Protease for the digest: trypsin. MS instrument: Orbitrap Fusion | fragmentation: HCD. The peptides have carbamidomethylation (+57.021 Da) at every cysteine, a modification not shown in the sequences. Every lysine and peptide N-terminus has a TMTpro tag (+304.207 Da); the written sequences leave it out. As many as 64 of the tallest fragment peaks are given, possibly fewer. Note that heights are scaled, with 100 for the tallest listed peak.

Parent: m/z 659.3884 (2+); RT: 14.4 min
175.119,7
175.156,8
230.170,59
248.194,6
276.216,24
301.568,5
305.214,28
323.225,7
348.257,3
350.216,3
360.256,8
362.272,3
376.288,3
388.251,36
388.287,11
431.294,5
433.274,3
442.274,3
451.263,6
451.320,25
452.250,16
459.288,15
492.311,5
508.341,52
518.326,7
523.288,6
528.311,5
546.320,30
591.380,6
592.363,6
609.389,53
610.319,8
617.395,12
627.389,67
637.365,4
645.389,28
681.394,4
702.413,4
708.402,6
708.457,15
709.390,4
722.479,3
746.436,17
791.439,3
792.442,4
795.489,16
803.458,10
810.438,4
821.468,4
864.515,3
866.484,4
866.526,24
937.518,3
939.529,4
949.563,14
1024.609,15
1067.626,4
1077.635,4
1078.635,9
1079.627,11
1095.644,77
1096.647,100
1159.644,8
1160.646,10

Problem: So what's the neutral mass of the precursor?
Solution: M = (m/z − 1.00728) × 2 = 1316.762 Da.

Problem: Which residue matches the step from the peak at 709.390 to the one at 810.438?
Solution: Gap: 101.048 | Match: threonine (T) | Residue mass: 101.048

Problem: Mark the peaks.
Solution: cleaved tag 305.21, y1 451.32, b1 452.25, b2-CH4SO 459.29, y2 508.34, b2 523.29, b3-CH4SO 546.32, y3-H2O 591.38, y3-NH3 592.36, y3 609.39, b3 610.32, prec-CH4SO(2+) 627.39, b4-CH4SO 645.39, a4 681.39, y4 708.46, b4 709.39, b5-CH4SO 746.44, y5 795.49, b6-CH4SO 803.46, b5 810.44, y6 866.53

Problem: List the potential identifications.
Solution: M[+15.9949]ASVTGK [very high, 99%]

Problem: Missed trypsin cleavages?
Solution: No missed cleavages.